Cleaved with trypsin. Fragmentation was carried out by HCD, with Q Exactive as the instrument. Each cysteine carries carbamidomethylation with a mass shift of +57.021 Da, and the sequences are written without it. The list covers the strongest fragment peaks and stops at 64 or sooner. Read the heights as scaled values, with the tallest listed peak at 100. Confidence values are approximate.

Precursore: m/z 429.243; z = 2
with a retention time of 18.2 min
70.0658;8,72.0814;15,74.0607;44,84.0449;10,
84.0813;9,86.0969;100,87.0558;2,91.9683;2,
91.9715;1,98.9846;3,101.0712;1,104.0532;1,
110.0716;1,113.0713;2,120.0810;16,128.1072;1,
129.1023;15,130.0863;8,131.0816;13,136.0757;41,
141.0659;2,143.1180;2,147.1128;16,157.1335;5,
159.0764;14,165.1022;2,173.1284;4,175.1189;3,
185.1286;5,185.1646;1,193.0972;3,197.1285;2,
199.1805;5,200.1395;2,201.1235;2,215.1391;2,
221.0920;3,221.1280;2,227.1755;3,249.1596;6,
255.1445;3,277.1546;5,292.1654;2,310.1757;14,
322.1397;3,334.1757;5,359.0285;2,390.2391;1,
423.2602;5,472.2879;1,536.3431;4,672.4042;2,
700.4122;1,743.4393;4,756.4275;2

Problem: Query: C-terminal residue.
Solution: The residue is lysine (K).

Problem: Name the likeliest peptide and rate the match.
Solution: TGYLLYK
Reliability: 99%
Runners-up: -

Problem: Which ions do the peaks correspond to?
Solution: 86.0969 immonium L/I, 74.0607 a(1), 136.0757 immonium Y, 147.1128 y(1), 129.1023 y(1)-H2O, 310.1757 y(2), 159.0764 b(2), 131.0816 a(2), 84.0813 immonium K-NH3, 130.0863 y(1)-NH3, 249.1596 internal YL-CO, 334.1757 internal GYL, 277.1546 internal YL, 423.2602 y(3), 199.1805 internal LL-CO, 536.3431 y(4), 322.1397 b(3), 221.0920 internal GY, 227.1755 internal LL, 193.0972 internal GY-CO, 292.1654 y(2)-H2O, 756.4275 y(6), 141.0659 b(2)-H2O, 390.2391 internal YLL

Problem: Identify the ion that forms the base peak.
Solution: The peak at m/z 86.0969 comes from immonium L/I, that is, the immonium ion of leucine or isoleucine.

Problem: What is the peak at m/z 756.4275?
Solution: Assignment for m/z 756.4275: y(6), i.e. the last 6 residues (GYLLYK), charge 1+.

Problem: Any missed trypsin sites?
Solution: It has none.

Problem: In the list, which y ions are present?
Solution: y1, y2, y3, y4 and y6.